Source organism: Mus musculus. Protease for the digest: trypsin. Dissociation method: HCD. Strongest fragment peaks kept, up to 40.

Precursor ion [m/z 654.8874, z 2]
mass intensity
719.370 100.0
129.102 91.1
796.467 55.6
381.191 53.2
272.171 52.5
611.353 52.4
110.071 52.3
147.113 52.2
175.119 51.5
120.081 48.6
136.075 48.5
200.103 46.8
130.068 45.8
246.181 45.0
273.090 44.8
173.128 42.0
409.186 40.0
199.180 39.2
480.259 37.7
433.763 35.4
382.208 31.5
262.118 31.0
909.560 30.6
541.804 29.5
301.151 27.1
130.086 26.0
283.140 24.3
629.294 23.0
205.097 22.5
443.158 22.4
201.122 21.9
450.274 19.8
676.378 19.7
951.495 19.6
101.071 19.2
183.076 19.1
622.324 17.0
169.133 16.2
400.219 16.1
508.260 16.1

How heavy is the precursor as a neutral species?
Evaluating 2 × (m/z − 1.00728) gives 1307.760 Da.

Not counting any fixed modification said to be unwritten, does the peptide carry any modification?
No, nothing to report.

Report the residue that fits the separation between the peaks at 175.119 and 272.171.
Peak-to-peak difference 97.052; matches proline (P), residue mass 97.053.

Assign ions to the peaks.
175.119 = y1 +R | 272.171 = y2 +P | 611.353 = y5 +PIE | 796.467 = y7 +GK | 909.560 = y8 +I | 200.103 = b2 +AQ | 301.151 = b3 +T | 400.219 = b4 +V | 183.076 = b2-NH3 | 283.140 = b3-H2O | 382.208 = b4-H2O | 101.071 = Q immonium

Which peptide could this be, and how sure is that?
AQTVIGKPIEPR, near certain

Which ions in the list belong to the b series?
b2, b3 and b4.

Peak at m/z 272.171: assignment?
m/z 272.171 is due to y2, that is, the last 2 residues (PR), charge 1+.

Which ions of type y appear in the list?
y1, y2, y5, y7 and y8.

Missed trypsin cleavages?
Missed sites: 0.